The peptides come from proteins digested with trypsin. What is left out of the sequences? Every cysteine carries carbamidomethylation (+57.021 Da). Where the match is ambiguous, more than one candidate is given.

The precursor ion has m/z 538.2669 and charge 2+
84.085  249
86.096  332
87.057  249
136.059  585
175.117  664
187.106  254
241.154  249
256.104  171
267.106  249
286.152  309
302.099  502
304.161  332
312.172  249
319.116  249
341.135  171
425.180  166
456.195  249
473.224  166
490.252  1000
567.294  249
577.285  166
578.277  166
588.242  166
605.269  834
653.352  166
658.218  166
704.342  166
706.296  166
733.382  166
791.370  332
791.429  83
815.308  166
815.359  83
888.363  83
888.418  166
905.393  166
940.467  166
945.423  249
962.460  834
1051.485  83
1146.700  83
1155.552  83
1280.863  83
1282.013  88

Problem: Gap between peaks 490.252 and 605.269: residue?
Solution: Observed 115.017, residue mass 115.027, matched to aspartate (D).

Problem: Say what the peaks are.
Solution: 175.117 y1 | 304.161 y2 | 490.252 y3 | 605.269 y4 | 704.342 y5 | 791.370 y6 | 905.393 y7 | 962.460 y8 | 286.152 y2-H2O | 473.224 y3-NH3 | 588.242 y4-NH3 | 888.363 y7-NH3 | 945.423 y8-NH3 | 187.106 internal-SV | 86.096 Imm-L/I | 87.057 Imm-N

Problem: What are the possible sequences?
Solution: LGNSVDWER (99%)